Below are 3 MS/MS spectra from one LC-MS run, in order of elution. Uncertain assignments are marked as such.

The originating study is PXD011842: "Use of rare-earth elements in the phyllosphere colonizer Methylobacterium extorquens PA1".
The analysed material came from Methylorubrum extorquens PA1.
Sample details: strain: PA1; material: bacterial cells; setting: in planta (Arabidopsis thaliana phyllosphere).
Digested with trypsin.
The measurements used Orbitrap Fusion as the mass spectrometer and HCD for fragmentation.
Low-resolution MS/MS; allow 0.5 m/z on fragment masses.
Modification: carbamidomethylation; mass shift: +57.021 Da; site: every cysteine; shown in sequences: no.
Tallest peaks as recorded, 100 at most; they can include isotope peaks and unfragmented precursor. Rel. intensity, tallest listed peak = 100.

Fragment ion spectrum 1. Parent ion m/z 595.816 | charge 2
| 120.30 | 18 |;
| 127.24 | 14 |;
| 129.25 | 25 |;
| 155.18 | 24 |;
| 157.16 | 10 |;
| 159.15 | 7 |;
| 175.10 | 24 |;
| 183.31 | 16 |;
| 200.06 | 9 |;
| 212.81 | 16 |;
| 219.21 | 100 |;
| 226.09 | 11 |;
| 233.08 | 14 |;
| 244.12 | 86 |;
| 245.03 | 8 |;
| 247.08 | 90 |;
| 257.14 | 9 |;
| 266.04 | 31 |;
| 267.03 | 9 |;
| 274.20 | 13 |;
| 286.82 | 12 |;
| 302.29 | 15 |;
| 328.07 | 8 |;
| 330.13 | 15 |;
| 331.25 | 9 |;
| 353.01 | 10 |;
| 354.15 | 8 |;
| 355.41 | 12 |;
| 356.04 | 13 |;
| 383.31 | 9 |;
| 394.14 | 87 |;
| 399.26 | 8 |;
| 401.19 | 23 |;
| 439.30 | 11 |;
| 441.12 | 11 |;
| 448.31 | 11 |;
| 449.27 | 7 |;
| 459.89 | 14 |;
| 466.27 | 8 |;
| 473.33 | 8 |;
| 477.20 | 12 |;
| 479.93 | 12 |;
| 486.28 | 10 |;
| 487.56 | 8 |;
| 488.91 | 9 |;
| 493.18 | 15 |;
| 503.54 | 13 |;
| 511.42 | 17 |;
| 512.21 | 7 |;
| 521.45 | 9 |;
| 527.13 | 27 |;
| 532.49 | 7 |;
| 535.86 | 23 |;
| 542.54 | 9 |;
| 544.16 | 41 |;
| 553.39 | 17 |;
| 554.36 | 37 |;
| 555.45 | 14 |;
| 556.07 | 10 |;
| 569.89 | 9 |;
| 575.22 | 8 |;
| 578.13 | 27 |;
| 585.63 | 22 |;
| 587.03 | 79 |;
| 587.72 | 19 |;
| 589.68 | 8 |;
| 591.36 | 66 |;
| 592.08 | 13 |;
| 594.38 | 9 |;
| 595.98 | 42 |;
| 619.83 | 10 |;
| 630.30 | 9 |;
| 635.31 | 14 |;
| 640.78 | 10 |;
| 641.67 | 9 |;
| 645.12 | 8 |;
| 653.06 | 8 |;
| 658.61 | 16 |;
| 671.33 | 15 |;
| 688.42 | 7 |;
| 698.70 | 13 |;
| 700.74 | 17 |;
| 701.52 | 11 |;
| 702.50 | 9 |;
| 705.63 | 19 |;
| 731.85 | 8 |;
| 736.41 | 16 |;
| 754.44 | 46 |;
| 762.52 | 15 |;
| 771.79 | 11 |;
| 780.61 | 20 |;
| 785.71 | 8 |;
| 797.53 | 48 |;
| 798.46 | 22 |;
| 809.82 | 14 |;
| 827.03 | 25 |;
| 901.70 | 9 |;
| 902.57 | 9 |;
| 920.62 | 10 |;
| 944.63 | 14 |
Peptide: no peptide assigned
Neutral mass: 1189.617 Da

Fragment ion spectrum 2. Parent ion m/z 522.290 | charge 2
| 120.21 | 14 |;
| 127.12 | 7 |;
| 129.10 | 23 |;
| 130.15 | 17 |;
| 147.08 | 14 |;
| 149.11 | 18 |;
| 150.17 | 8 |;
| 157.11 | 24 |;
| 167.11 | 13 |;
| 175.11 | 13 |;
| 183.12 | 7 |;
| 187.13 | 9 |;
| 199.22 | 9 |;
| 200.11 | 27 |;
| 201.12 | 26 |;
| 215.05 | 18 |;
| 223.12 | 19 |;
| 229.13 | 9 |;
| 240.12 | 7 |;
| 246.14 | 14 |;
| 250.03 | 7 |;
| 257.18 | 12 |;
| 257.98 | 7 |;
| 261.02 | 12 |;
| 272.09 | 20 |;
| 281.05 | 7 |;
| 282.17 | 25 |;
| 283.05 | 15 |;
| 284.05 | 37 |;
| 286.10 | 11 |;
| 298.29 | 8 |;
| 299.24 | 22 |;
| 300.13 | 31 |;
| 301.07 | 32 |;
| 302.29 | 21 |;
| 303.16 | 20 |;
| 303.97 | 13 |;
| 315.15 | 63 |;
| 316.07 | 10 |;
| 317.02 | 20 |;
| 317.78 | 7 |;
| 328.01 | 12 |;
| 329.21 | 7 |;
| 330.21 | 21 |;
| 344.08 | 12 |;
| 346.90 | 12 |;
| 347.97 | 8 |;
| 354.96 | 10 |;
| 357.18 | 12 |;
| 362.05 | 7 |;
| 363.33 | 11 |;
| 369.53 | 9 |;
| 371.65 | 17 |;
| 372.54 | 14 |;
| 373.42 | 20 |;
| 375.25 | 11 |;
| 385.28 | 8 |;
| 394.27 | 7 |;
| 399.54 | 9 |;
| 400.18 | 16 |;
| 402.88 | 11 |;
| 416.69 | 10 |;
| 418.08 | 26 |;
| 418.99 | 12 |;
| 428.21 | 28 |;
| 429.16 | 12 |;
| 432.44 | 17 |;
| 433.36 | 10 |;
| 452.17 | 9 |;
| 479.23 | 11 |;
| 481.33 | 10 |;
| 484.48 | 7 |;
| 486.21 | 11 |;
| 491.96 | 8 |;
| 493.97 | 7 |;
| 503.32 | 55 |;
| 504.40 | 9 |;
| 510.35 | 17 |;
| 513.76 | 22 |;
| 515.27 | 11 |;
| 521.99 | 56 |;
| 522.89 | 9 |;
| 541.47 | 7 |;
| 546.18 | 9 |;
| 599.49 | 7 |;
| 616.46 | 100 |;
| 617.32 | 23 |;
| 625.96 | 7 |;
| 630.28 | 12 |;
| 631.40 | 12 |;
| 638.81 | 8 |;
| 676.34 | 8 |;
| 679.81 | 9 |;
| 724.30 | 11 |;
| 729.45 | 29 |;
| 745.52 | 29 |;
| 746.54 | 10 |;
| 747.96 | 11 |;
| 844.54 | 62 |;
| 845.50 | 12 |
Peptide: AALDSASLPAK
P(correct): 50%
Could also be: AETAKVEPAK (15%); something unlisted (35%)
Neutral mass: 1042.565 Da
Annotation under the best match:
* 616.46 = b7
* 315.15 = y3
* 729.45 = b8
* 428.21 = y4
* 200.11 = y2-18
* 617.32 = b7 13C
* 129.10 = y1-18
* 147.08 = y1
* 515.27 = y5
* 298.29 = y3-17

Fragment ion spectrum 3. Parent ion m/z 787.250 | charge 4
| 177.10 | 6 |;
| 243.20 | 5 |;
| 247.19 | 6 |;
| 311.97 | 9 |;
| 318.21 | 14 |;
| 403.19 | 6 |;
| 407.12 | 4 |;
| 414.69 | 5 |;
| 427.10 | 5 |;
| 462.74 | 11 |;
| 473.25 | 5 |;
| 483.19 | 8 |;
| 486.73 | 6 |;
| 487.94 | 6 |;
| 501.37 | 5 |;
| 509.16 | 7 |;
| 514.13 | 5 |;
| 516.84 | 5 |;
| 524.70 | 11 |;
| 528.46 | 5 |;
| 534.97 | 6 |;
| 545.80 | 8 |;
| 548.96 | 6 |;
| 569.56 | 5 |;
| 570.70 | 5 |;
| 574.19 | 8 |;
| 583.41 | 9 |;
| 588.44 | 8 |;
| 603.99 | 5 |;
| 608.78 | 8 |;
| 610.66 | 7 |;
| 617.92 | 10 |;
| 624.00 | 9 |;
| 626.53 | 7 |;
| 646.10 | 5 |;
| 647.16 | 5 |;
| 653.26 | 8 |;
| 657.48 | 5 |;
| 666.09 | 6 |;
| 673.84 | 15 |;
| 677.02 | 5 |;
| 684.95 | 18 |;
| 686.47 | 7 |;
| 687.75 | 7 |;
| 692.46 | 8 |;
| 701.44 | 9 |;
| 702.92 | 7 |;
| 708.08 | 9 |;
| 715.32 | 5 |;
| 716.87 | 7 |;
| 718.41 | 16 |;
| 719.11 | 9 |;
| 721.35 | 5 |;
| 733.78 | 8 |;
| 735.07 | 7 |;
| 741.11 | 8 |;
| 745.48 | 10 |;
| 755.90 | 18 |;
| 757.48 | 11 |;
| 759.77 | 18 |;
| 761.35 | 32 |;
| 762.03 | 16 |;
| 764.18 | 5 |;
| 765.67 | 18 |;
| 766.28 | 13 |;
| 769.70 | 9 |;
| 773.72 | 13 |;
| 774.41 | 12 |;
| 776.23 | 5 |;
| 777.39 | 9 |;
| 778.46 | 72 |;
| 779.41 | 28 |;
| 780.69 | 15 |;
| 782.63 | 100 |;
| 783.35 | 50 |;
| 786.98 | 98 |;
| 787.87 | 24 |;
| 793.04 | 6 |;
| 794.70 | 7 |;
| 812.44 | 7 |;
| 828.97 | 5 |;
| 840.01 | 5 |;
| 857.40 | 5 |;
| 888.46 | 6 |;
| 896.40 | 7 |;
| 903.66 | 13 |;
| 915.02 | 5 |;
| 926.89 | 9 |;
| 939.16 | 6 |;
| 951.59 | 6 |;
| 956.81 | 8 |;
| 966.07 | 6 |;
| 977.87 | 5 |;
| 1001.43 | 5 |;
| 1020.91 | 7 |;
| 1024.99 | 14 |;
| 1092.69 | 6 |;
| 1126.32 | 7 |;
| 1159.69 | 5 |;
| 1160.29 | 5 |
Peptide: no confident match
Neutral mass: 3144.971 Da